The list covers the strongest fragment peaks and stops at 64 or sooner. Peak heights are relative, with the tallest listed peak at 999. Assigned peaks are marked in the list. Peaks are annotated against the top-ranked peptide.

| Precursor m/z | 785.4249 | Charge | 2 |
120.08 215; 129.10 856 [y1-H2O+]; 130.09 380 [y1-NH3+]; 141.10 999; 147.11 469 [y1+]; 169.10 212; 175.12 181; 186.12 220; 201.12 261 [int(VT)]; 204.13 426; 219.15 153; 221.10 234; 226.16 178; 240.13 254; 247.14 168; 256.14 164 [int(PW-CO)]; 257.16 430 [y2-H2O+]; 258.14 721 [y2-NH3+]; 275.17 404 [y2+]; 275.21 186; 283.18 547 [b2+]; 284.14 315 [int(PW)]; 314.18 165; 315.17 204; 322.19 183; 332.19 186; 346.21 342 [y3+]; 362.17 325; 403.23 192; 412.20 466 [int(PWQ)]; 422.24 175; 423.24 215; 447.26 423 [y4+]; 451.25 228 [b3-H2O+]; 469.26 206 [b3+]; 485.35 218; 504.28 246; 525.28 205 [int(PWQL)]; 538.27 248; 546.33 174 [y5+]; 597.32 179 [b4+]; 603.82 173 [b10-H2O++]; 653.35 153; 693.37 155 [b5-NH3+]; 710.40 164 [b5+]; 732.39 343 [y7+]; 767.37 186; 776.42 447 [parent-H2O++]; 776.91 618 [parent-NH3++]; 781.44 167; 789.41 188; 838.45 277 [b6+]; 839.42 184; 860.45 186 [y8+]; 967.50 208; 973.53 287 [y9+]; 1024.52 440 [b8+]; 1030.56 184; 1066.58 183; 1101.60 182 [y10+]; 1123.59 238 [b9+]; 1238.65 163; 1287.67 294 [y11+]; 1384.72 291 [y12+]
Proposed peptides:
#1 K(cam)PWQLQGEVTAQK | possible, 50%
#2 (cam)-KPWQLQGEVTAQK | possible, 40%
Protein: U3 small nucleolar ribonucleoprotein protein MPP10 (MPHOSPH10, O00566); Residues: 382-394; Species: Homo sapiens

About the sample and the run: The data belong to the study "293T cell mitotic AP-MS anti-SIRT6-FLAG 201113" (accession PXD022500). The sample was sourced from Homo sapiens. Digestion of the proteins employed trypsin. Instrument: Q Exactive HF; fragmentation: HCD.